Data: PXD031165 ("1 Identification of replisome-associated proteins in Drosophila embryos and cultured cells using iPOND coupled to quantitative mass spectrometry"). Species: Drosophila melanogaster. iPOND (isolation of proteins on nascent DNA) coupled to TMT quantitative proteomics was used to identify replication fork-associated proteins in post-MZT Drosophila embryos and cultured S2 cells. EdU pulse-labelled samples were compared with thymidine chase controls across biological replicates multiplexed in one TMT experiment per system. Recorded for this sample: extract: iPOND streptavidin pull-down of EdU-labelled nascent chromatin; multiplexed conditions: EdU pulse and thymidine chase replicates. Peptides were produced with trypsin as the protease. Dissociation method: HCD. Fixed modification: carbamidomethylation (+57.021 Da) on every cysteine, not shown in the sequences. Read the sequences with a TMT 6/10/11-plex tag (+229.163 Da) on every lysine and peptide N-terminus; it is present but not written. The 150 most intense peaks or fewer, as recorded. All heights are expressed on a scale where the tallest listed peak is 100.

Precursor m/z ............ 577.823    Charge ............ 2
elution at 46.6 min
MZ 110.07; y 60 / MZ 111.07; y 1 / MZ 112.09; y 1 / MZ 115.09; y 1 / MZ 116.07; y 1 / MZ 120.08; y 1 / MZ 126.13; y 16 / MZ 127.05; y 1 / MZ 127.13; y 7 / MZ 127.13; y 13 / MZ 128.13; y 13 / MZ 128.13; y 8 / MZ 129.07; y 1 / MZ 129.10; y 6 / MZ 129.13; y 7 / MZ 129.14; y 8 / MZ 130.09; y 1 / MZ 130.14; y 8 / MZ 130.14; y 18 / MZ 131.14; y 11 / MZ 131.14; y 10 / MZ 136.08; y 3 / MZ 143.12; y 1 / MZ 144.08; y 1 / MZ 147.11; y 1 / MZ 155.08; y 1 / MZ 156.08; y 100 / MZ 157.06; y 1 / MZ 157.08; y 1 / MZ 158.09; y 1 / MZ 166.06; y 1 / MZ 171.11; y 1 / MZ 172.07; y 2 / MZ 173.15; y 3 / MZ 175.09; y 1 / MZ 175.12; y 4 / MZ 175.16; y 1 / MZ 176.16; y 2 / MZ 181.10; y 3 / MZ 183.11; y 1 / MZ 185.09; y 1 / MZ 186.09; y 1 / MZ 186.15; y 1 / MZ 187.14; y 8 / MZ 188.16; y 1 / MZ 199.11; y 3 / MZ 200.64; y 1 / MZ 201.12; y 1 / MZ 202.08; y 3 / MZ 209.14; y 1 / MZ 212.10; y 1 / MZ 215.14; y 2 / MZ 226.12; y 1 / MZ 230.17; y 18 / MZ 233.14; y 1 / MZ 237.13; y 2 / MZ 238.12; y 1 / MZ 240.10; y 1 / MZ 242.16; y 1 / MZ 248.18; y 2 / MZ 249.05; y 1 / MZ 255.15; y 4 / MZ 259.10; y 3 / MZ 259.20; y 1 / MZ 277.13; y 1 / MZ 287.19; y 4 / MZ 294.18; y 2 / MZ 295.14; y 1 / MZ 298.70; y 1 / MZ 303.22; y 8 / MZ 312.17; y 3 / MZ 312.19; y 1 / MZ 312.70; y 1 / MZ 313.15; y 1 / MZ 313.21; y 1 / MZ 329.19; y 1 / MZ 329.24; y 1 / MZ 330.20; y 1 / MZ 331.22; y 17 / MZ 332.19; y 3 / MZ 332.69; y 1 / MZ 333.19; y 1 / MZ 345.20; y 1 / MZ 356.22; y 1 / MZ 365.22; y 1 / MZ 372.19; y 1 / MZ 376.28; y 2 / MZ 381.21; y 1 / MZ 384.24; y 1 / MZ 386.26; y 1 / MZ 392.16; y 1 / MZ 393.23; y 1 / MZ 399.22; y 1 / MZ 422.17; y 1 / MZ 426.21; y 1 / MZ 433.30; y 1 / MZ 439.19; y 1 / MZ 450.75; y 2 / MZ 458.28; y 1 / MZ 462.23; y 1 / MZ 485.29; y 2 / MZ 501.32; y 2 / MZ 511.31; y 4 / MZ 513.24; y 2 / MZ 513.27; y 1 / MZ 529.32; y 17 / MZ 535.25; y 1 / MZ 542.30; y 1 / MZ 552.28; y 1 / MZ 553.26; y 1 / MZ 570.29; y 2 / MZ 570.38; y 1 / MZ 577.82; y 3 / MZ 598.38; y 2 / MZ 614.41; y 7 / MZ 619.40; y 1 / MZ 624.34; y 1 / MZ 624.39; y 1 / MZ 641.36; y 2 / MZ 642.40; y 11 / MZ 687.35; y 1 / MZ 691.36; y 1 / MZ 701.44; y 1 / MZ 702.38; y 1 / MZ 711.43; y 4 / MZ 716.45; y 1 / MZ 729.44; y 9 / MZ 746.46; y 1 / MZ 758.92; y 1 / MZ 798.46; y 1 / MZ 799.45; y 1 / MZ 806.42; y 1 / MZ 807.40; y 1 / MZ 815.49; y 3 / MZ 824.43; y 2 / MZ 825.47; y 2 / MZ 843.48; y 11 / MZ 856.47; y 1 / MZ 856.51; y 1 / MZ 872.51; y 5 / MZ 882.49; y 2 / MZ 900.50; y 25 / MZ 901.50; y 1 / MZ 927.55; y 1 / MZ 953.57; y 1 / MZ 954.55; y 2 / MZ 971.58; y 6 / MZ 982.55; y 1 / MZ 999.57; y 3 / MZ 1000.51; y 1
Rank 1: TPTISNGVH - 0.99
Mods: only the fixed ones
Elemental formula: C47[13C]4H84N13[15N]O16
Matched intensity: 83%
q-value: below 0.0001
Protein: Hydroxymethylglutaryl-CoA synthase (Hmgs, Q7K4Q9)
Ions assigned:
ion	m/z
Imm-H	110.07
Imm-H isotope	111.07
tag reporter	126.13
tag reporter	127.13
tag reporter	127.13
tag reporter	128.13
tag reporter	128.13
tag reporter	129.13
tag reporter	129.14
tag reporter	130.14
tag reporter	130.14
tag reporter	131.14
tag reporter	131.14
internal NG-CO	144.08
y1	156.08
y1 isotope	157.08
internal PT-CO	171.11
internal NG	172.07
internal PT-H2O	181.10
internal IS-H2O	183.11
internal TI-CO	187.14
internal PT	199.11
internal IS	201.12
internal SN	202.08
internal TI	215.14
tag ion	230.17
y2-H2O	237.13
y2	255.15
internal SNG	259.10
internal PTI-H2O	294.18
a1	303.22
y3	312.17
internal PTI	312.19
b1	331.22
internal ISNG	372.19
internal PTIS	399.22
y4	426.21
a3	501.32
b3-H2O	511.31
y5	513.24
internal PTISN	513.27
b3	529.32
internal PTISNG	570.29
p++	577.82
a4	614.41
b4-H2O	624.39
b4	642.40
a5	701.44
b5-H2O	711.43
b5	729.44
y8-H2O	806.42
y8-NH3	807.40
a6	815.49
y8	824.43
b6-H2O	825.47
b6	843.48
a7	872.51
b7-H2O	882.49
b7	900.50
b7 isotope	901.50
a8	971.58
b8-NH3	982.55
b8	999.57